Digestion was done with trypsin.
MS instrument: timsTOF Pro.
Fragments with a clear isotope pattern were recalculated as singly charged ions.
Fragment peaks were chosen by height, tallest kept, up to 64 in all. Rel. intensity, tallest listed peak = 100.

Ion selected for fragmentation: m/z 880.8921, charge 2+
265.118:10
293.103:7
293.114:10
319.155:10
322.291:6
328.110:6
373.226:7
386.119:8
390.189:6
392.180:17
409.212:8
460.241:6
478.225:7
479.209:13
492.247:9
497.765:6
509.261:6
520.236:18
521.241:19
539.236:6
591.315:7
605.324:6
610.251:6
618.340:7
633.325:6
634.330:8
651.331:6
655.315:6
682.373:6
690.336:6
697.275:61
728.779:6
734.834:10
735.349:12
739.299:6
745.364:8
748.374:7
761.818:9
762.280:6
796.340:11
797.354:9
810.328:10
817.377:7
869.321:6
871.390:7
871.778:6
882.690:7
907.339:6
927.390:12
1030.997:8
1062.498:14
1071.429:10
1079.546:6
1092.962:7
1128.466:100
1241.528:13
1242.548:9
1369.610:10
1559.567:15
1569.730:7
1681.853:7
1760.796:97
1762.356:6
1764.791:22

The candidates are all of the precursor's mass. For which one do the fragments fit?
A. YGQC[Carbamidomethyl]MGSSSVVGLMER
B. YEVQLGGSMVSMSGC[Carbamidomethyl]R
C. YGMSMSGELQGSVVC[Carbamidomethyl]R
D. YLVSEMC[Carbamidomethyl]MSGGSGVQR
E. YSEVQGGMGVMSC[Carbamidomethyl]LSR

Option B: YEVQLGGSMVSMSGC[Carbamidomethyl]R. Match counts for b and y ions: 0 for A, 15 for B, 0 for C, 0 for D and 1 for E.

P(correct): 0.99
Peak assignments:
479.209  y4
610.251  y5
697.275  y6
796.340  y7
927.390  y8
1071.429  y10
1128.466  y11
1241.528  y12
734.834  y14++
293.114  b2
392.180  b3
520.236  b4
633.325  b5
690.336  b6
1369.610  b13
817.377  b8-NH3
265.118  a2
492.247  a4
605.324  a5